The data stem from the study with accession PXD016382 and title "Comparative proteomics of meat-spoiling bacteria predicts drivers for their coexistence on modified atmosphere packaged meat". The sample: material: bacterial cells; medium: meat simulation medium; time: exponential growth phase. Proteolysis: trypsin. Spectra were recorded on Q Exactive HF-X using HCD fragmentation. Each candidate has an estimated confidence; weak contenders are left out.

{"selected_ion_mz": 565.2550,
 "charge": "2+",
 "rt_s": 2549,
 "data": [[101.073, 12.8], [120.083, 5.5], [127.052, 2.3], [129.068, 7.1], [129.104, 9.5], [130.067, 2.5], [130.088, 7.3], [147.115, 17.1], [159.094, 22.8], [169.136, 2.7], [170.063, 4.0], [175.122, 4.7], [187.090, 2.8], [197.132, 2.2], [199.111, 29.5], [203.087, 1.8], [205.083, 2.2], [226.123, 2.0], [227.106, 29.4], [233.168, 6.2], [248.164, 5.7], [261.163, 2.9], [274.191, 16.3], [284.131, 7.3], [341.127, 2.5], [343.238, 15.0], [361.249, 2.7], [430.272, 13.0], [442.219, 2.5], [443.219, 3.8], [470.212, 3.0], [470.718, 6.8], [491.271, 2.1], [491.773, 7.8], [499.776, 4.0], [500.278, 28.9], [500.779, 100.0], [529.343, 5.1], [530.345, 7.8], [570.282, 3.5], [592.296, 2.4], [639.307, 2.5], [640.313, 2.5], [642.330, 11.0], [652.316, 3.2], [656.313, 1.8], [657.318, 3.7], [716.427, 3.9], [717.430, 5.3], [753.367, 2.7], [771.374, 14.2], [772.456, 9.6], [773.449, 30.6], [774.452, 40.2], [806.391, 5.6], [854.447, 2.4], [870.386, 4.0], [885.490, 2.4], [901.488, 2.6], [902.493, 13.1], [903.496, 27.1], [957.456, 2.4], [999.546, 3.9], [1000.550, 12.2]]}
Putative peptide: GDWEN[Ammonia-loss]GVDVR
Est. probability: 35%
Runners-up: anything else (confidence 65%)
Peaks accounted for: immonium W 159.094, y1 175.122, y2 274.191, b3-H2O 341.127, y8-NH3++ 470.718, y6 642.330, y7-H2O 753.367, y7 771.374, y8 957.456